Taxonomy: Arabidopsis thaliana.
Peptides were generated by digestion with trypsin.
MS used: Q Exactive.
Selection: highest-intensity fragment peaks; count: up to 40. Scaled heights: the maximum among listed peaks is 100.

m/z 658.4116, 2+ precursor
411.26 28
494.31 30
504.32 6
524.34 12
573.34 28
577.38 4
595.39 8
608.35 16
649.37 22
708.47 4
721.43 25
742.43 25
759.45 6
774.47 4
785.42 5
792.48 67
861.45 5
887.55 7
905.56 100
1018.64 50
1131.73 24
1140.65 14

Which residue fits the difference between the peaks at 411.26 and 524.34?
For a gap of 113.08, the match is leucine or isoleucine (L/I), with residue mass 113.08.

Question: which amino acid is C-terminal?
Residue: lysine (K).

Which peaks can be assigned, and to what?
905.56 y8+; 792.48 y7+; 1018.64 y9+; 494.31 y4+; 411.26 b4+; 721.43 y6+; 1131.73 y10+; 608.35 y5+; 524.34 b5+; 595.39 b6+; 577.38 b6-H2O+; 708.47 b7+

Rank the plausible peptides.
SPLLLALNPIHK, probability 0.99

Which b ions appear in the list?
b4, b5, b6 and b7.